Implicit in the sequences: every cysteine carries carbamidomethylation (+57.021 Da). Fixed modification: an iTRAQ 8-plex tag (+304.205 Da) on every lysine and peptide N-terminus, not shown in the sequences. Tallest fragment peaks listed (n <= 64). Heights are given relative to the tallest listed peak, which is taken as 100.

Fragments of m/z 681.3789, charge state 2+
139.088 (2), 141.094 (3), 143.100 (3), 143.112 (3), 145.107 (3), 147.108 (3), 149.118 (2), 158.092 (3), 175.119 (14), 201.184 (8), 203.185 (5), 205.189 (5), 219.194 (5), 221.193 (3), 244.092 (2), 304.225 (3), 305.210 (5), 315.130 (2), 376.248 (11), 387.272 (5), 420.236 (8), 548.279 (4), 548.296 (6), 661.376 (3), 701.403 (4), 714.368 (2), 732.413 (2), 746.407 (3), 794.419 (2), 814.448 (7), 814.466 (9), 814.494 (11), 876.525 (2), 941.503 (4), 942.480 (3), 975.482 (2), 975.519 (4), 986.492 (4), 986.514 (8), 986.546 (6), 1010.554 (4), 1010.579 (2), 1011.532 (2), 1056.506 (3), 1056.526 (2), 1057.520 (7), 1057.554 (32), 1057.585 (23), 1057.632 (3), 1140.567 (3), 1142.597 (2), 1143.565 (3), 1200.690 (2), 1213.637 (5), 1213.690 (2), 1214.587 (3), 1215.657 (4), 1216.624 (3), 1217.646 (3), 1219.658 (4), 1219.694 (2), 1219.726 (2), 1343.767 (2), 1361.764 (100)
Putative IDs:
1. AGDLANELVR, probability 90%
Modifications: only the fixed ones | Formula: C51[13C]7H100N17[15N]O19 | Calculated monoisotopic mass: 1360.7617 Da | Error: -13.6 ppm | Explained intensity: 43% | Source protein: Tensin 3 (TNS3, A0ABI7X8N7) | Protein positions: 1357-1366 | Species: Felis catus | Order not fixed by the main ion series: G2-D3, N6-E7, L8-V9
Peak annotations: 158.09: y1-NH3; 175.12: y1; 305.21: intact tag; 376.25: b1; 387.27: y3; 548.30: b3; 661.38: b4; 701.40: y6; 732.41: b5; 814.47: y7; 975.52: b7; 986.51: y9; 1361.76: parent

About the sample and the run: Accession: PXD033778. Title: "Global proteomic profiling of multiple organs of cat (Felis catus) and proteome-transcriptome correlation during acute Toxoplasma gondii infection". The sample material stems from Felis catus. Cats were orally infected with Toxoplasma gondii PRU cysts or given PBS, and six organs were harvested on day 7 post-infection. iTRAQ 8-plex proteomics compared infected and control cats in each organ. Recorded for this sample: time: 7 days post-infection. Protease for the digest: trypsin. Acquisition instrument: TripleTOF 5600.